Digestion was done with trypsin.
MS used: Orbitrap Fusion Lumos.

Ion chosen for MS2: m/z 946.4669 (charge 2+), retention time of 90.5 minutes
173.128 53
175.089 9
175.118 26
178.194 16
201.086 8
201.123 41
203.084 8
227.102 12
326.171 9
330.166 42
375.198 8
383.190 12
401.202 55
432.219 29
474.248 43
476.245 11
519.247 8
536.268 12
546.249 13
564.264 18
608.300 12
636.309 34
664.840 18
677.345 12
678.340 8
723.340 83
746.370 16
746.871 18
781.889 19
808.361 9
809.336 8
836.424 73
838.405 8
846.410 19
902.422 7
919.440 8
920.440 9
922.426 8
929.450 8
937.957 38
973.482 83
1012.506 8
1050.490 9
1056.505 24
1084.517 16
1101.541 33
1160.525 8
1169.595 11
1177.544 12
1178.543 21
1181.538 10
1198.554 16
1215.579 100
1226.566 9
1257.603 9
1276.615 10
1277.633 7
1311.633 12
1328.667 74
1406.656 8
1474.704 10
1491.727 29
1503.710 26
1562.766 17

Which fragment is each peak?
y1 +R (175.118), y3 +AE (375.198), y4 +G (432.219), y6 +GF (636.309), y7 +S (723.340), y8 +L (836.424), y9 +H (973.482), y10 +Q (1101.541), y11 +N (1215.579), y11++ (608.300), y12 +L (1328.667), y12++ (664.840), y13 +Y (1491.727), y13++ (746.370), y14 +A (1562.766), y14++ (781.889), y15++ +E (846.410), b2 +SL (201.123), b3 +E (330.166), b4 +A (401.202), b5 +Y (564.264), b6 +L (677.345), b8 +NQ (919.440), b9 +H (1056.505), b10 +L (1169.595), y10-NH3 (1084.517), y11-NH3 (1198.554), y12-NH3 (1311.633), y13-NH3 (1474.704), b4-H2O (383.190), b5-H2O (546.249), b8-NH3 (902.422), a2 (173.128), a5 (536.268), p-NH3++ (937.957), int EA (201.086), y13++ M+1 (746.871), b8 M+1 (920.440)

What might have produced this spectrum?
{"SLEAYLNQHLSGFGAER": 0.99}

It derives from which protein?
Acyl-CoA dehydrogenase family member 11 (ACAD11, Q709F0), residues 24 to 40.